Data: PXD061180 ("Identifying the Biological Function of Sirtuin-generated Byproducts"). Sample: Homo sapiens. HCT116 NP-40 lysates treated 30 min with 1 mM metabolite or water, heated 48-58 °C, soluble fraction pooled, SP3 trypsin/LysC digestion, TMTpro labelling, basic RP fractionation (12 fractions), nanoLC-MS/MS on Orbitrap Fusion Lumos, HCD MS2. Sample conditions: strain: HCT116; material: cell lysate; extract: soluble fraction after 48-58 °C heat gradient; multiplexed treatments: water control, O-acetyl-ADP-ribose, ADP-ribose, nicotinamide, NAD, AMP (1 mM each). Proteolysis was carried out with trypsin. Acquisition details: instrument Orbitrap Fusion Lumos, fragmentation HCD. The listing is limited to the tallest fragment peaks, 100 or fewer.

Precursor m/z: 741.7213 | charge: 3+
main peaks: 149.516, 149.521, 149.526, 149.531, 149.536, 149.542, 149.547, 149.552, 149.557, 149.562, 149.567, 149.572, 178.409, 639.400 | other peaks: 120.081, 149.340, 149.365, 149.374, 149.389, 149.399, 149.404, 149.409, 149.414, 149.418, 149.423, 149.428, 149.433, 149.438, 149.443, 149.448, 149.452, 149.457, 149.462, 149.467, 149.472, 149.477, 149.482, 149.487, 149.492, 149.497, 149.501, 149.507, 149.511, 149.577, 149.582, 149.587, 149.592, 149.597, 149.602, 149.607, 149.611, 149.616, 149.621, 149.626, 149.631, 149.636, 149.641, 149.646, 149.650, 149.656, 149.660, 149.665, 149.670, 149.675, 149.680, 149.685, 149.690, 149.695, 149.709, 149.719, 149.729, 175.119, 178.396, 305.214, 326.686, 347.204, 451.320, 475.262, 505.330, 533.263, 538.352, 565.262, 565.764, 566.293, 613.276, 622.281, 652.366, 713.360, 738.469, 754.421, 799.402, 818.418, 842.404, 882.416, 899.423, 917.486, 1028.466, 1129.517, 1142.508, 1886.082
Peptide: [TMTpro]-SIM[Oxidation]M[Oxidation]SQDLENVTSK[TMTpro], probability 90%
PTMs: a TMTpro tag on the N-terminus, oxidation on M3, oxidation on M4 and a TMTpro tag on K14
Formula: C80[13C]14H161N19[15N]4O33S2
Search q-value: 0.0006
Measured neutral mass: 2222.142 Da
Residues whose order the peaks leave open: S1-I2, S5-D7, L8-N10
Peak identities: tag ion (305.214); y1 (451.320); b2 (505.330); y2 (538.352); y3 (639.400); b3 (652.366); y4 (738.469); b4 (799.402); b7 (1129.517)